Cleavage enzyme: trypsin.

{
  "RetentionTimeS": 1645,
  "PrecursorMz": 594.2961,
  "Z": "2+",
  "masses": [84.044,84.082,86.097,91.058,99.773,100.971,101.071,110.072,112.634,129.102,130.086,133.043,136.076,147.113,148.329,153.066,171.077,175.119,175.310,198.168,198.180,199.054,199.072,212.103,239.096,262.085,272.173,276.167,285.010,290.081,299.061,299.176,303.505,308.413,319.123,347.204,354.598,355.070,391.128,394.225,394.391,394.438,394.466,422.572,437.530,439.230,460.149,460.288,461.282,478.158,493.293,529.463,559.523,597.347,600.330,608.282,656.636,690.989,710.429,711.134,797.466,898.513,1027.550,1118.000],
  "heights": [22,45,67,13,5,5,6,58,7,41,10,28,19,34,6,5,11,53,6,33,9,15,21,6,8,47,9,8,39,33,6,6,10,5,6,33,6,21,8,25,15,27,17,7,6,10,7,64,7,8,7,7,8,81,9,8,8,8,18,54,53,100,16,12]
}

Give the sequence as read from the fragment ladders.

Converting the precursor at m/z 594.2961 (2+) to neutral mass gives 1186.578 Da.

Reading from the C-terminal end, the y series starts at water plus a proton (19.018):
y1 175.119: +156.101 = R
y2 276.167: +101.048 = T
y3 347.204: +71.037 = A
y4 460.288: +113.084 = L/I
y5 597.347: +137.059 = H
y6 710.429: +113.082 = L/I
y7 797.466: +87.037 = S
y8 898.513: +101.047 = T
y9 1027.550: +129.037 = E
Subtract the last y ion from the whole peptide (MH+): 160.03 = C(+57.02)

b series, N-terminal residue first, counted from a proton (1.007):
b2 290.081: +289.074 = a gap consistent with C(+57.02) + E
b3 391.128: +101.047 = T
b4 478.158: +87.030 = S

C(+57.02)ETSLHLATR matches; calculated mass 1186.576 Da. The masses do not tell L from I, so that choice is not read from the ladders.

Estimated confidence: almost certain, 99%
Annotated peaks:
84.044 → imm(E-H2O)
86.097 → imm(L/I)
110.072 → imm(H)
133.043 → a1
175.119 → y1
262.085 → a2
276.167 → y2
290.081 → b2
299.176 → y5++
347.204 → y3
391.128 → b3
439.230 → int(TSLH)
460.149 → b4-H2O
460.288 → y4
478.158 → b4
597.347 → y5
710.429 → y6
797.466 → y7
898.513 → y8
1027.550 → y9